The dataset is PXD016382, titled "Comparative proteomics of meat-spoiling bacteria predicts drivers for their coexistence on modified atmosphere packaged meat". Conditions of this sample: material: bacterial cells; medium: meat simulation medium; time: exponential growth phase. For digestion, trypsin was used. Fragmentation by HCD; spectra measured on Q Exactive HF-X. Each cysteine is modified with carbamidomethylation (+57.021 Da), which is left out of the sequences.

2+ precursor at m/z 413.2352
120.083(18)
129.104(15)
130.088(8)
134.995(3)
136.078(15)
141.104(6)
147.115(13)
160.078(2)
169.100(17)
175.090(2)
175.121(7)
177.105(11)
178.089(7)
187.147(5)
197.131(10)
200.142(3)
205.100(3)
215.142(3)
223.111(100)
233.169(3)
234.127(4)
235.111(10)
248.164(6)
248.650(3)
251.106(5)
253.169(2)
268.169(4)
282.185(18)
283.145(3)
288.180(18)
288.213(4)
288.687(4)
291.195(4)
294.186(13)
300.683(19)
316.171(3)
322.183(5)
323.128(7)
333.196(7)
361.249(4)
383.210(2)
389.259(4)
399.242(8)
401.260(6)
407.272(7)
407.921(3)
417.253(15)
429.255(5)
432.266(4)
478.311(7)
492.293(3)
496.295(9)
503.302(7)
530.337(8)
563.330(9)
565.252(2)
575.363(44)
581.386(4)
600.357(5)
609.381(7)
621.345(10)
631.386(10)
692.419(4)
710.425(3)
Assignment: SYPALFK
Match confidence: fairly high
Modified residues: none
Molecular formula: C41H60N8O10
Error: +15.3 ppm
Share of listed intensity explained: 51%
Backbone bonds with an ion: 5 of 6
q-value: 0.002
Stretches of unproven order: S1-Y2
Fragment ions: F immonium at 120.083, y1-H2O at 129.104, y1-NH3 at 130.088, Y immonium at 136.078, int(PA-CO) at 141.104, y1 at 147.115, int(PA) at 169.100, a2 at 223.111, b2 at 251.106, int(PAL) at 282.185, y2 at 294.186, y3-H2O at 389.259, y3 at 407.272, int(PALF) at 429.255, y4 at 478.311, y5 at 575.363
Likely also present: LREPLTIEIR, charge 3, m/z 413.92; its peaks: y1 at 175.121, b3 at 399.242, y3 at 417.253, b4 at 496.295, y4 at 530.337, b5 at 609.381, y5 at 631.386, b6 at 710.425